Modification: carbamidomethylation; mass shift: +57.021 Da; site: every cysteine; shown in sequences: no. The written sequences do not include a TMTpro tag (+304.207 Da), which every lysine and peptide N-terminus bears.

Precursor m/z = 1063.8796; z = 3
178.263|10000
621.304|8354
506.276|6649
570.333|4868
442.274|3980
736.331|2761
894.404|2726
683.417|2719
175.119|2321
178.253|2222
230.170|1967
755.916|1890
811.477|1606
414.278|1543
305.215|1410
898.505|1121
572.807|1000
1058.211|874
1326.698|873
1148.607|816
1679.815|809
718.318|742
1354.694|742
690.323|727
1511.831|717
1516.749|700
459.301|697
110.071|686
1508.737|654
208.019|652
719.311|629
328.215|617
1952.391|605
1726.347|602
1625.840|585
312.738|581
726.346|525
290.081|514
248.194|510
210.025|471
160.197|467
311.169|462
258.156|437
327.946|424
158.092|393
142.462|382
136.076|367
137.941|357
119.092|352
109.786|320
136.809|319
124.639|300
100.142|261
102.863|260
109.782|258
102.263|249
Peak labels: imm. H = 110.07, imm. Y = 136.08, y1-NH3 = 158.09, y1 = 175.12, int. CE = 290.08, cleaved tag = 305.22, a1 = 414.28, b1 = 442.27, y4 = 506.28, b2 = 570.33, b7-H2O(2+) = 572.81, y5 = 621.30, b3 = 683.42, y6-H2O = 718.32, y6-NH3 = 719.31, b9(2+) = 726.35, y6 = 736.33, y11(2+) = 755.92, b4 = 811.48, y8 = 894.40, b5 = 898.51, prec-NH3(3+) = 1058.21, b14(2+) = 1148.61, y9 = 1326.70, y12 = 1625.84, b11 = 1679.82
Call: HQIQSYTCEIDALKGTN[Deamidated]DSLMR (very strong, 99%)
PTMs: deamidation on N17; Chemical formula: C123[13C]14H223N33[15N]4O45S2; Calculated monoisotopic mass: 3188.6091 Da; Mass error: +2.5 ppm; Matched intensity: 65%; Bond coverage: 14 of 21; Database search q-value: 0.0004; Protein's organism: Mus musculus; Order not shown by the fragments: Y6-E9, A12-L13, G15-T16, S19-M21

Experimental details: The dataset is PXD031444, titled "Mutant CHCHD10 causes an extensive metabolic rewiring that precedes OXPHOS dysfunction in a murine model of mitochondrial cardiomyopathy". The biological material was derived from Mus musculus. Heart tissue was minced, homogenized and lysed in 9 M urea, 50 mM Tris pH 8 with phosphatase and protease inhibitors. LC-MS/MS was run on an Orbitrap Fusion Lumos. Sample details: material: heart. Peptides were generated by digestion with trypsin. The instrument in this experiment was Orbitrap Fusion Lumos; ions were fragmented by HCD.